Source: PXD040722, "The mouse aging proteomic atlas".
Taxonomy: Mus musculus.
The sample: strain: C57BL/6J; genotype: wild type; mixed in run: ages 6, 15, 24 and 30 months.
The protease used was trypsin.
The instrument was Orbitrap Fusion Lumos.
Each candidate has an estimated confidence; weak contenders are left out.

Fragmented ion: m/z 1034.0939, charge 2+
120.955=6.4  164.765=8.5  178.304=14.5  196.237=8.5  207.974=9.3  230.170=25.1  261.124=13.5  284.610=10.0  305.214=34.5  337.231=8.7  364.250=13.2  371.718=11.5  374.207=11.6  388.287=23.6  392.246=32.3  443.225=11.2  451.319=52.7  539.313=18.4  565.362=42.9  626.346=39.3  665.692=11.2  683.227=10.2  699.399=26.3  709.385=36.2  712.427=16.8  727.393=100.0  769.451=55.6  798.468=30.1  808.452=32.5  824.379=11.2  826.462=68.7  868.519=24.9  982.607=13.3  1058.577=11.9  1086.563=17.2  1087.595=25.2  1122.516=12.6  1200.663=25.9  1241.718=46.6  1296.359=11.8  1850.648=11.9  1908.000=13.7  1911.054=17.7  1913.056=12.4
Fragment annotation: 451.32 is y1+ +K[TMTpro], 565.36 is y2+ +N, 712.43 is y3+ +F, 769.45 is y4+ +G, 868.52 is y5+ +V, 1241.72 is y8+ +PYI, 392.25 is b1+ +[TMTpro]-S, 539.31 is b2+ +F, 626.35 is b3+ +S, 727.39 is b4+ +T, 826.46 is b5+ +V, 709.39 is b4-H2O+, 808.45 is b5-H2O+, 364.25 is a1+, 699.40 is a4+, 798.47 is a5+, 261.12 is internal PY, 374.21 is internal PYI, 305.21 is intact tag
Call: [TMTpro]-SFSTVPYIVGFNK[TMTpro] - high, 99%
Mods: a TMTpro tag on the N-terminus and a TMTpro tag on K13; Elemental formula: C86[13C]14H153N17[15N]4O25; Calculated monoisotopic mass: 2066.1698 Da; Error: +1.7 ppm; Bond coverage: 10 of 12; Source protein: Carboxylic ester hydrolase (Ces1b, D3Z5G7); Measured neutral mass: 2066.173 Da